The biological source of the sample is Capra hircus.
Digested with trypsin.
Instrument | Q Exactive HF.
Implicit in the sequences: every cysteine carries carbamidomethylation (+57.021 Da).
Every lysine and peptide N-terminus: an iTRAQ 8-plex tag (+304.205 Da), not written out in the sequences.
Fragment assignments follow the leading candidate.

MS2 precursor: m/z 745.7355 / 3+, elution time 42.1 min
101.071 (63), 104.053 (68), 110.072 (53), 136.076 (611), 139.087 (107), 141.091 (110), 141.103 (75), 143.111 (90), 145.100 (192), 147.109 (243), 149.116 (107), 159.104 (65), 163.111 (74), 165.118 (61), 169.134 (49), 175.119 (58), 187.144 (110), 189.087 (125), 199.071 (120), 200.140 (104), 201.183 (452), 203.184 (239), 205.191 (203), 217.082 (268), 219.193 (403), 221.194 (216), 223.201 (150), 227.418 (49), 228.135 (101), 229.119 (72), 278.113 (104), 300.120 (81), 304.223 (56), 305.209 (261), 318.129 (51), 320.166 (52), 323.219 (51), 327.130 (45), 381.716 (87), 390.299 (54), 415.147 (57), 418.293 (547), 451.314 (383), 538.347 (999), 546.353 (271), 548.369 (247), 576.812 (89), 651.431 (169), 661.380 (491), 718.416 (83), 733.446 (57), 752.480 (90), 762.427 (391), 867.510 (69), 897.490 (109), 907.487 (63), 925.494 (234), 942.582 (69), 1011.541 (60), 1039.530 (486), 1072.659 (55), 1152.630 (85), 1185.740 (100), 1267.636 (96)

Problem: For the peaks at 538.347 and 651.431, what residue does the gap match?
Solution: A difference of 113.084 is observed; it matches leucine or isoleucine (L/I), residue mass 113.084.

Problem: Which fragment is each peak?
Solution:
y1	451.31
y2	538.35
y3	651.43
y4	752.48
y5	867.51
b1	418.29
b2	546.35
b3	661.38
b4	762.43
b5	925.49
b6	1039.53
b8	1267.64
b5-H2O	907.49
a1	390.30
a5	897.49
a6	1011.54
int. DT-CO	189.09
int. DT-H2O	199.07
int. NL-CO	200.14
int. DT	217.08
int. NL	228.14
int. LD	229.12
int. YN	278.11
int. TDT-H2O	300.12
int. TDT	318.13
imm Q	101.07
imm Y	136.08
cleaved tag	305.21

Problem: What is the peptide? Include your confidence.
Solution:
1. LQDTYNLDTDTISK, 99%

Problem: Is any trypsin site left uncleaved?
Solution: No missed cleavages.